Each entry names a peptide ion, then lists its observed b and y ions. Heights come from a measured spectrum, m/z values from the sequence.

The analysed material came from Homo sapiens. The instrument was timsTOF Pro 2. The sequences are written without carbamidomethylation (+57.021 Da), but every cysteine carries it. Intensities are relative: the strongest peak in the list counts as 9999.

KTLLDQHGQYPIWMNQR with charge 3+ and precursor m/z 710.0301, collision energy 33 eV
417.220 : 6469 (y3)
456.318 : 6396 (b4)
472.742 : 6030 (y7^2)
511.275 : 5663 (b9^2)
548.261 : 9262 (y4)
571.345 : 7572 (b5)
592.807 : 3823 (b10^2)
697.875 : 8822 (b12^2)
699.404 : 5439 (b6)
734.340 : 3896 (y5)
847.424 : 6835 (y6)
893.484 : 4265 (b8)
944.477 : 4338 (y7)
949.970 : 5219 (y15^2)
1000.494 : 9999 (y16^2)
1235.599 : 2719 (y9)

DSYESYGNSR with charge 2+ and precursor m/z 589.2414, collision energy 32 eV
366.130 : 4951 (b3)
433.215 : 7958 (y4)
495.172 : 3059 (b4)
596.279 : 4709 (y5)
683.311 : 9999 (y6)
812.353 : 2671 (y7)
975.417 : 3108 (y8)

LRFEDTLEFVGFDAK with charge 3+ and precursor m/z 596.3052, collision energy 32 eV
537.267 : 6000 (y5)
636.335 : 7109 (y6)
661.330 : 6220 (b5)
762.378 : 9999 (b6)
783.404 : 2221 (y7)
875.462 : 6445 (b7)
912.446 : 7446 (y8)
1004.505 : 6557 (b8)
1025.530 : 6445 (y9)
1151.573 : 4665 (b9)

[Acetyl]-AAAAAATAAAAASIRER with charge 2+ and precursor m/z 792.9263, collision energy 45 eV
256.129 : 8363 (b3)
327.166 : 9672 (b4)
398.203 : 9999 (b5)
469.241 : 5751 (b6)
641.325 : 3593 (b8)
712.362 : 3203 (b9)
731.416 : 3986 (y6)
783.400 : 2418 (b10)
802.453 : 4968 (y7)
854.437 : 4314 (b11)
873.490 : 1503 (y8)
925.474 : 3398 (b12)
944.527 : 3530 (y9)
1015.564 : 5034 (y10)
1116.612 : 2942 (y11)
1187.649 : 3071 (y12)
1258.686 : 3791 (y13)
1329.723 : 1372 (y14)
1410.734 : 3071 (b16)

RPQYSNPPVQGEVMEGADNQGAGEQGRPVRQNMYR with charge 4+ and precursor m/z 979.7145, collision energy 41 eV
382.220 : 6943 (b3)
632.315 : 4931 (b5)
677.331 : 7011 (b12^2)
726.865 : 5000 (b13^2)
746.358 : 4653 (b6)
795.900 : 5209 (y13^2)
856.907 : 3610 (b15^2)
920.936 : 5556 (b17^2)
978.449 : 2361 (b18^2)
980.980 : 9999 (y17^2)
1039.532 : 3403 (b9)
1102.522 : 3889 (y20^2)
1167.591 : 3889 (b10)
1232.564 : 4443 (y22^2)
1282.098 : 4443 (y23^2)

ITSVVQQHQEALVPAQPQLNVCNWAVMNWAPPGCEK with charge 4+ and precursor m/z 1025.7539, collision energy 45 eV
344.160 : 3298 (y6^2)
436.186 : 3437 (y3)
500.308 : 5507 (b5)
590.260 : 983 (y5)
611.315 : 2632 (b11^2)
667.857 : 3264 (b12^2)
687.313 : 9999 (y6)
717.391 : 5405 (b13^2)
756.425 : 1509 (b7)
758.350 : 1578 (y7)
801.436 : 2842 (b15^2)
865.465 : 1965 (b16^2)
944.429 : 2702 (y8)
1021.543 : 2140 (b9)
1058.472 : 1578 (y9)
1150.585 : 1614 (b10)
1189.513 : 1649 (y10)
1221.622 : 3718 (b11)
1334.117 : 2210 (y23^2)
1359.618 : 1158 (y12)
1433.775 : 2702 (b13)

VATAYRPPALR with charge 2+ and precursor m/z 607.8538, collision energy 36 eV
343.198 : 6132 (b4)
553.346 : 9999 (y5)
662.362 : 876 (b6)
856.468 : 1752 (b8)
927.505 : 4160 (b9)
1040.589 : 2335 (b10)
1044.595 : 8173 (y9)
1115.632 : 2408 (y10)

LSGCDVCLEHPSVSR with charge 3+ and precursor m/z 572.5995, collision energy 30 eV
262.151 : 3386 (y2)
533.202 : 5161 (b5)
542.764 : 6694 (y9^2)
545.304 : 7821 (y5)
592.298 : 8066 (y10^2)
649.812 : 7660 (y11^2)
682.363 : 4033 (y6)
729.827 : 5888 (y12^2)
758.338 : 9999 (y13^2)
801.854 : 5483 (y14^2)
811.406 : 5082 (y7)
924.490 : 8788 (y8)
1034.428 : 5805 (b9)
1084.520 : 4838 (y9)
1298.616 : 3466 (y11)

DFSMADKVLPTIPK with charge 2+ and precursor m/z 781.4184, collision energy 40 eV
244.166 : 9999 (y2)
350.135 : 8900 (b3)
458.297 : 3845 (y4)
555.350 : 2746 (y5)
667.239 : 8241 (b6)
668.434 : 3845 (y6)
767.503 : 5605 (y7)
795.334 : 2307 (b7)
894.403 : 8022 (b8)
1007.487 : 6152 (b9)
1010.624 : 5825 (y9)
1081.662 : 6152 (y10)
1205.587 : 4724 (b11)
1318.671 : 4834 (b12)

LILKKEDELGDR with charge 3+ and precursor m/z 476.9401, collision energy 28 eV
227.175 : 2342 (b2)
347.167 : 2162 (y3)
460.251 : 2702 (y4)
481.233 : 2942 (y8^2)
485.284 : 2192 (b8^2)
545.280 : 4055 (y9^2)
589.294 : 2883 (y5)
596.449 : 1291 (b5)
601.822 : 9999 (y10^2)
658.364 : 4143 (y11^2)
704.321 : 1802 (y6)
725.492 : 1471 (b6)
833.364 : 2973 (y7)
840.519 : 1291 (b7)
961.458 : 4804 (y8)
969.562 : 1742 (b8)
1089.553 : 1261 (y9)